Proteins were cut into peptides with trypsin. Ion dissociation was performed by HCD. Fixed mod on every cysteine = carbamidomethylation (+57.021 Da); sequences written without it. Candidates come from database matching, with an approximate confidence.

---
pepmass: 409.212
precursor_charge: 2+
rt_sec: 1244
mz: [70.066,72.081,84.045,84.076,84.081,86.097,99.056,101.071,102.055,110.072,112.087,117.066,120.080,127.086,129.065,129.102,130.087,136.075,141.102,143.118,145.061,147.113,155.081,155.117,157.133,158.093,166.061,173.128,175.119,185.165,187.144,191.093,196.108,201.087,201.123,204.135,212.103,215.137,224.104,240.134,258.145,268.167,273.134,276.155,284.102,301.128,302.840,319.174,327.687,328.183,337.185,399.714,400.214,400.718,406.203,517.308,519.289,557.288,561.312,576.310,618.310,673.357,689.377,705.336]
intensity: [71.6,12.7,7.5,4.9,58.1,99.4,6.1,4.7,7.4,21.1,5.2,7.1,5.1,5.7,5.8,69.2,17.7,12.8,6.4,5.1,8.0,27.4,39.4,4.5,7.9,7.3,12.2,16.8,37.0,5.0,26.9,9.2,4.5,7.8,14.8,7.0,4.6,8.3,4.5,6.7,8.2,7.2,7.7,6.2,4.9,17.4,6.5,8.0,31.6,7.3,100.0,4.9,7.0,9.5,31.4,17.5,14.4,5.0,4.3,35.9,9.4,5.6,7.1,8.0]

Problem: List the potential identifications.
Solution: GSPGLSSGR
Estimated confidence: very strong

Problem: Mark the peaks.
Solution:
70.066	imm. P
86.097	imm. L/I
112.087	imm. R-NH3
117.066	a2
127.086	internal-PG-CO
145.061	b2
155.081	internal-PG
158.093	y1-NH3
173.128	internal-LS-CO
175.119	y1
201.123	internal-LS
224.104	b3-H2O
240.134	internal-GLS-H2O
258.145	internal-GLS
268.167	internal-PGL
319.174	y3
328.183	y7-H2O²⁺
337.185	y7²⁺
406.203	y4
519.289	y5
576.310	y6
673.357	y7